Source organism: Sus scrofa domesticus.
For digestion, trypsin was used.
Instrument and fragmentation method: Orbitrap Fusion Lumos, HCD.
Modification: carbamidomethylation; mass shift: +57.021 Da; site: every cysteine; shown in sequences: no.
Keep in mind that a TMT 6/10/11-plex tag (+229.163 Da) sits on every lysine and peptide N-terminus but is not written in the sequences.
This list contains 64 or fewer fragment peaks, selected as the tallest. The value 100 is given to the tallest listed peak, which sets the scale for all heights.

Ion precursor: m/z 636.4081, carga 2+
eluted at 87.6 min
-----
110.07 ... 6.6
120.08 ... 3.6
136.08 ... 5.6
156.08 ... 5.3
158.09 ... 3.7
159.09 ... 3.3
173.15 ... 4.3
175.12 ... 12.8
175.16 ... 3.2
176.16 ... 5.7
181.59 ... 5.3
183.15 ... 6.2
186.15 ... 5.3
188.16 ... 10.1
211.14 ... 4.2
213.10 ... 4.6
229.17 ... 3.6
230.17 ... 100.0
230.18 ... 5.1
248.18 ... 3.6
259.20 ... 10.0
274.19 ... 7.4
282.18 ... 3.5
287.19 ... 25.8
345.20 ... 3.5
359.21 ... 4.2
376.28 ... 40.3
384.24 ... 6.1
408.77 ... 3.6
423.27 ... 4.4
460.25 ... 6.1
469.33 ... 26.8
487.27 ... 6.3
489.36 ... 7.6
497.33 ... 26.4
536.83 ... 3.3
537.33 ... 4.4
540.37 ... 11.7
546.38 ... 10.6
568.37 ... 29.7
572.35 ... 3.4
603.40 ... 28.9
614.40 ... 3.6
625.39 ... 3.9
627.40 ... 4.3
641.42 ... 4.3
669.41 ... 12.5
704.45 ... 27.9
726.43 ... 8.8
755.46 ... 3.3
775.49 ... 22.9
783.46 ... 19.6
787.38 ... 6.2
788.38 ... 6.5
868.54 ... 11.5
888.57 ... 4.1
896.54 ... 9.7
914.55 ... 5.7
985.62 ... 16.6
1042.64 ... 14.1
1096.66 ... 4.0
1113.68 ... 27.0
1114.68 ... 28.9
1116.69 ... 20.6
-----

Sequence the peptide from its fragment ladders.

The precursor at m/z 636.4081 with charge 2+ has a neutral mass of 1270.802 Da.

For the y series, read from the C-terminus and start from water plus a proton (19.018):
y1 376.28: +357.26 = K(+229.16)
y2 489.36: +113.08 = L/I
y3 546.38: +57.02 = G
y4 603.40: +57.02 = G
y5 704.45: +101.05 = T
y6 775.49: +71.04 = A
y7 888.57: +113.08 = L/I
y8 985.62: +97.05 = P
Taking the last y ion from MH+ leaves 286.19 = G with the terminal +229.16

b ladder, read from the N-terminal end, beginning with a proton (1.007):
b1 287.19: +286.18 = G with the terminal +229.16
b2 384.24: +97.05 = P
b3 497.33: +113.09 = L/I
b4 568.37: +71.04 = A
b5 669.41: +101.04 = T
b6 726.43: +57.02 = G
b7 783.46: +57.03 = G
b8 896.54: +113.08 = L/I
Last b -> MH+ - H2O (whole peptide): 357.26 = K(+229.16)

So the match is GPLATGGIK, and its mass works out to 1270.801 Da. Telling L from I takes more than these masses.

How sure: confident
Explained peaks:
376.28,y1
489.36,y2
546.38,y3
603.40,y4
704.45,y5
775.49,y6
888.57,y7
985.62,y8
287.19,b1
384.24,b2
497.33,b3
568.37,b4
669.41,b5
726.43,b6
783.46,b7
896.54,b8
259.20,a1
469.33,a3
540.37,a4
641.42,a5
755.46,a7
868.54,a8
627.40,p-H2O 2+
183.15,PL-CO internal
211.14,PL internal
282.18,PLA internal
230.17,tag ion